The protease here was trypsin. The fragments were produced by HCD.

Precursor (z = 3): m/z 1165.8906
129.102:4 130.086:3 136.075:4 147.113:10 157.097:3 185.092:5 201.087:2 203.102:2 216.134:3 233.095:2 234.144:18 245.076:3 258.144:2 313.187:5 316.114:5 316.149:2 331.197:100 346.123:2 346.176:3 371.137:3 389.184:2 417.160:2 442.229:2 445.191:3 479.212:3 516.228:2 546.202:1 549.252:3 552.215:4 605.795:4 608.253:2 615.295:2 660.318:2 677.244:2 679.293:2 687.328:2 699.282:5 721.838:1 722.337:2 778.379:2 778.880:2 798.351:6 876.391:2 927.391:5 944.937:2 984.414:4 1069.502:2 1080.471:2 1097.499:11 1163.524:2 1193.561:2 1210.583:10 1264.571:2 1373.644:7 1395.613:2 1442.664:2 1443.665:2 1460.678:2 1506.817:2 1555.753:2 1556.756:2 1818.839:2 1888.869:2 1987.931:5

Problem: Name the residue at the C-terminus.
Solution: Lysine (K)

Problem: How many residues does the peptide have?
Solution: 31 residues in total.

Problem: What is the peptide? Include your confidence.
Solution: [+43.0058]-QENHFVEGLLYSLDEAVIMTGVMTDEAEPSK
Match probability: 99%

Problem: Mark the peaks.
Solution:
y1-H2O: 129.102
y1-NH3: 130.086
Imm-Y: 136.075
y1: 147.113
y3-H2O 2+: 157.097
internal PS: 185.092
internal EA: 201.087
y2-H2O: 216.134
internal MT: 233.095
y2: 234.144
internal DE: 245.076
internal TGV: 258.144
y3-H2O: 313.187
internal DEA: 316.114
internal SLD: 316.149
y3: 331.197
internal TDE: 346.123
internal IMT: 346.176
internal MTGV: 389.184
internal TDEA: 417.160
y4-H2O: 442.229
internal SLDE: 445.191
internal YSLD: 479.212
b9 2+: 549.252
b4: 552.215
b10 2+: 605.795
y6: 660.318
b11 2+: 687.328
b5: 699.282
b12-H2O 2+: 721.838
b12-H2O 2+ iso1: 722.337
b13-H2O 2+: 778.379
b13-H2O 2+ iso1: 778.880
b6: 798.351
y8: 876.391
b7: 927.391
b16 2+: 944.937
b8: 984.414
a9: 1069.502
b9-NH3: 1080.471
b9: 1097.499
y11: 1163.524
b10-NH3: 1193.561
b10: 1210.583
y12: 1264.571
b11: 1373.644
y13: 1395.613
b12-H2O: 1442.664
b12-H2O iso1: 1443.665
b12: 1460.678
b13-H2O: 1555.753
b13-H2O iso1: 1556.756
b16: 1888.869
b17: 1987.931

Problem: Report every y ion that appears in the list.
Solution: y1, y2, y3, y6, y8, y11, y12 and y13.